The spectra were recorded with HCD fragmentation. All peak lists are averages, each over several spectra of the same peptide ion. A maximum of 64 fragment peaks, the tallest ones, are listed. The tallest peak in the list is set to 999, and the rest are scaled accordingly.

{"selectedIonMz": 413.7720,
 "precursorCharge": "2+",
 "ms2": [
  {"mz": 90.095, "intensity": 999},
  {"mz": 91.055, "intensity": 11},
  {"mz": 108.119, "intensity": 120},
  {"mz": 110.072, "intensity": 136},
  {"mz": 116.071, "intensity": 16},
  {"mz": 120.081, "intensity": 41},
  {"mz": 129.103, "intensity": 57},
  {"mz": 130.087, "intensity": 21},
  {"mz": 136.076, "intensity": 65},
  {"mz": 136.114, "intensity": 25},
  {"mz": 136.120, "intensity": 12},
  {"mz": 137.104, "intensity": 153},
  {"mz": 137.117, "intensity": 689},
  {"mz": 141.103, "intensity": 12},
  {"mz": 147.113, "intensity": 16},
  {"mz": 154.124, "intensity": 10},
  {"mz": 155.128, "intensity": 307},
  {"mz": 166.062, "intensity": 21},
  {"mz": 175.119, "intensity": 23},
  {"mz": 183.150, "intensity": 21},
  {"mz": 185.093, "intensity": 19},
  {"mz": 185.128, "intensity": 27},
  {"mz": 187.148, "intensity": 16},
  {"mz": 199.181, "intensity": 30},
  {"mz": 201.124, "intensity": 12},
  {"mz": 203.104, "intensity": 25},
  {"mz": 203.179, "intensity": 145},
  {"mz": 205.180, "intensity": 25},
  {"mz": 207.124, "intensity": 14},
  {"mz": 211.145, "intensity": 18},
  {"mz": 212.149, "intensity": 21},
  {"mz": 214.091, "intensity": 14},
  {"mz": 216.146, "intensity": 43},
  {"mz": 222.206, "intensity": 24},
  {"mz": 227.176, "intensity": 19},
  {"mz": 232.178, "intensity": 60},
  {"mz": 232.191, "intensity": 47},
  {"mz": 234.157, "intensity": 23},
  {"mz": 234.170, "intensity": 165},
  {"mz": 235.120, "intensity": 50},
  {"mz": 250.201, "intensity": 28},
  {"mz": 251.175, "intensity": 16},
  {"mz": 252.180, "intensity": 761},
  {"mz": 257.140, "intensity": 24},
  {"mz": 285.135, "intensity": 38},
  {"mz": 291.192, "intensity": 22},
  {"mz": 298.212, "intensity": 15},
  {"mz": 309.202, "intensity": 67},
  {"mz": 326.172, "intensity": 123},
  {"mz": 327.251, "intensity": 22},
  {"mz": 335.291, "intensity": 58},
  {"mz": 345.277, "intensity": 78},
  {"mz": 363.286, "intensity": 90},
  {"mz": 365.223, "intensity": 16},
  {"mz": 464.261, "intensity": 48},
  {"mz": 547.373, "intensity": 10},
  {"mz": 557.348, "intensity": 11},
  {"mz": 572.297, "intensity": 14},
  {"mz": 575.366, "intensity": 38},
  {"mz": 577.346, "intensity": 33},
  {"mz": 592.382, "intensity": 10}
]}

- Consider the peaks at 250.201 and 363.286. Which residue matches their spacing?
  The spacing comes out at 113.085. That corresponds to leucine or isoleucine (L/I), residue mass 113.084.

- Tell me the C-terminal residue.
  Residue: lysine (K).

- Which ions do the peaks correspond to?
  137.117 → y1-H2O
155.128 → y1
222.206 → a2
232.191 → b2-H2O
234.170 → y2-H2O
250.201 → b2
252.180 → y2
326.172 → int LPD
335.291 → a3
345.277 → b3-H2O
363.286 → b3
464.261 → y4
547.373 → a5
575.366 → b5
577.346 → y5

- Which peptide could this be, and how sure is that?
  K(+8.01)ILPDPK(+8.01), 99%

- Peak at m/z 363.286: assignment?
  m/z 363.286 is identified as b3, representing the first 3 residues (KIL), charge 1+.

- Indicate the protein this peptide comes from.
  Small ribosomal subunit protein uS7 (rpsG, P02359), residues 11 to 17.